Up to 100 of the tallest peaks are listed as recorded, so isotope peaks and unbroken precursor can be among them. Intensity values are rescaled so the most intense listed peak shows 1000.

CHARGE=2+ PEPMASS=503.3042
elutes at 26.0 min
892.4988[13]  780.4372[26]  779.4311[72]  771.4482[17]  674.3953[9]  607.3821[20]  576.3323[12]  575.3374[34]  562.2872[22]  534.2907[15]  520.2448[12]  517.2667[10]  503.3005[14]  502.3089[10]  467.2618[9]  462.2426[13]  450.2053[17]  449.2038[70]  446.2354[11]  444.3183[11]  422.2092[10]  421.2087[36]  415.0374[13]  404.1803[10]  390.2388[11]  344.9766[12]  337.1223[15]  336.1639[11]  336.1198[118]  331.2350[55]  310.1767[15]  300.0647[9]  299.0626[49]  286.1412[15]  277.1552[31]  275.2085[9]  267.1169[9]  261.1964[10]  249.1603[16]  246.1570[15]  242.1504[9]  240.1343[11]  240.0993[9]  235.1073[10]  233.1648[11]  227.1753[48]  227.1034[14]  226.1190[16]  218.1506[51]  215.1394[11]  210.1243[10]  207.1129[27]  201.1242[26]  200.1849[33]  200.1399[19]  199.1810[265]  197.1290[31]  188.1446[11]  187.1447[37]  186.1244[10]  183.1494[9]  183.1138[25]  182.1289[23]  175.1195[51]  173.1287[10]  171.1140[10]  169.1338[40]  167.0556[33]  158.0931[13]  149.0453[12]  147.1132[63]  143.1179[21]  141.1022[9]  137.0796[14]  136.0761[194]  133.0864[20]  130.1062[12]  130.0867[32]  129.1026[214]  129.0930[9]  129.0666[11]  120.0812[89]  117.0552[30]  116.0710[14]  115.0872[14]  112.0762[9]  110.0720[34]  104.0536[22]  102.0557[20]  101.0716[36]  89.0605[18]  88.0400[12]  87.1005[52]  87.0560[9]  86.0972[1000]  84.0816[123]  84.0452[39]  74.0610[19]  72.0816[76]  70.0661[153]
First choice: LLGDYLIAK
How sure: 0.99
Mods: none
Precursor mass error: +3.2 ppm
Matched intensity: 66%
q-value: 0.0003
Protein match: SGNH hydrolase-type esterase domain-containing protein (NITMOv2_0347, A0A0K2G773)
Protein's organism: Nitrospira moscoviensis
Residues the ladder does not order: G3-D4
Peak labels:
- y1, 147.11
- y2, 218.15
- y3, 331.24
- y4, 444.32
- y5, 607.38
- y7, 779.43
- b2, 227.18
- b5, 562.29
- y1-H2O, 129.10
- y1-NH3, 130.09
- y2-H2O, 200.14
- y2-NH3, 201.12
- a2, 199.18
- a5, 534.29
- prec++, 503.30
- internal LG-CO, 143.12
- internal LG, 171.11
- internal YL-CO, 249.16
- internal YL, 277.16
- internal LGD, 286.14
- internal GDY, 336.12
- internal YLI, 390.24
- internal LGDY, 449.20
- imm. K-NH3, 84.08
- imm. L/I, 86.10
- imm. D, 88.04
- imm. Y, 136.08
- imm. L/I isotope, 87.10
- y1-H2O isotope, 130.11
- imm. Y isotope, 137.08
- a2 isotope, 200.18
- internal GDY isotope, 337.12
- internal LGDY isotope, 450.21
- y7 isotope, 780.44

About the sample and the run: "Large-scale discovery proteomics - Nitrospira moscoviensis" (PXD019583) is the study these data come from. Species sampled: Nitrospira moscoviensis. Recorded for this sample: strain: M-1; genome: NZ_CP011801.1; material: cells; medium: NOB mineral salts medium with nitrite; setting: membrane bioreactor, steady state; extract: membrane protein fraction (DDM solubilised). Digestion: trypsin. For these measurements the instrument was Q Exactive.